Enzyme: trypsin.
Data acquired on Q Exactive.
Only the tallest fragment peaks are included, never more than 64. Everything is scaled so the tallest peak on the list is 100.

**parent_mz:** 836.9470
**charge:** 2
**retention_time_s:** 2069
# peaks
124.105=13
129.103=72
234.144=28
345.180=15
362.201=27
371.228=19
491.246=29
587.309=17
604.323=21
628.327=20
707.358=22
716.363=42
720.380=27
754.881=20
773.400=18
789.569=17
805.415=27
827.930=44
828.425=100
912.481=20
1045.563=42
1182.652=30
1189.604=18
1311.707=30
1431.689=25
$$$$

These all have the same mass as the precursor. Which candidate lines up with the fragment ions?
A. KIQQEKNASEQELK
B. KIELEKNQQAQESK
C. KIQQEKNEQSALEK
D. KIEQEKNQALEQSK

Select D (KIEQEKNQALEQSK). Match counts for b and y ions: 3 for A, 8 for B, 2 for C and 12 for D.

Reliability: high, 99%
Identified fragments: 828.425 [p-17^2] | 129.103 [y1-18] | 827.930 [p-18^2] | 716.363 [y12^2] | 1045.563 [y9] | 1311.707 [b11] | 1182.652 [b10] | 491.246 [y4] | 234.144 [y2] | 720.380 [b12^2] | 362.201 [y3] | 1431.689 [y12] | 707.358 [y12-18^2] | 604.323 [y5] | 754.881 [b13-18^2] | 628.327 [b5] | 371.228 [b3] | 587.309 [y5-17] | 345.180 [y3-17]